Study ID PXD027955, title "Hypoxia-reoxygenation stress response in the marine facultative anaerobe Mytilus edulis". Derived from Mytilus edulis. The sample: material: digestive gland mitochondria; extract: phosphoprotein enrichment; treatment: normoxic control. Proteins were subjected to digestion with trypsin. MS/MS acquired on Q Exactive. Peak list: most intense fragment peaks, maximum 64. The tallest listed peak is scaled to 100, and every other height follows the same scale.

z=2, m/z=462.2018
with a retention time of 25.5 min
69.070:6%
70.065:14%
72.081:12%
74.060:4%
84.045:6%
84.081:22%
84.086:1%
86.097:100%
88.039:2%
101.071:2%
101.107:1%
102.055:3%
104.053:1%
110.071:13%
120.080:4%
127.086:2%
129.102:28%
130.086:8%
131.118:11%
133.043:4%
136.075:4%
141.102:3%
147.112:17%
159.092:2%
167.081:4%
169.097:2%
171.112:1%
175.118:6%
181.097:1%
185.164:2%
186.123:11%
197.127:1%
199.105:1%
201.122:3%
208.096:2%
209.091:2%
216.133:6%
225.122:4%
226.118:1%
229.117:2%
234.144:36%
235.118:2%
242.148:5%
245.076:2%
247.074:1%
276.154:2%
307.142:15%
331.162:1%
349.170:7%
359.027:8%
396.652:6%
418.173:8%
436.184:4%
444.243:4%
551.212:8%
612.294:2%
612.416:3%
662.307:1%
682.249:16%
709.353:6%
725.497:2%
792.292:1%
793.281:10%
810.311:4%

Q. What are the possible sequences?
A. IQMDEC[+57.0215]K [0.99]

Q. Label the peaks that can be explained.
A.
m/z 84.045: immonium E-H2O
m/z 84.081: immonium K-NH3
m/z 86.097: immonium L/I
m/z 88.039: immonium D
m/z 101.071: immonium Q
m/z 101.107: immonium K
m/z 102.055: immonium E
m/z 104.053: immonium M
m/z 129.102: y(1)-H2O
m/z 130.086: y(1)-NH3
m/z 133.043: immonium C(cam)
m/z 147.112: y(1)
m/z 225.122: b(2)-NH3
m/z 242.148: b(2)
m/z 245.076: internal DE
m/z 247.074: internal MD
m/z 307.142: y(2)
m/z 396.652: y(6)-H2O++
m/z 418.173: y(3)-H2O
m/z 436.184: y(3)
m/z 551.212: y(4)
m/z 682.249: y(5)
m/z 792.292: y(6)-H2O
m/z 793.281: y(6)-NH3
m/z 810.311: y(6)

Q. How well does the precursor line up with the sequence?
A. Calc. m/z 462.2017, error +0.2 ppm.

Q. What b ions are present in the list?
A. b2.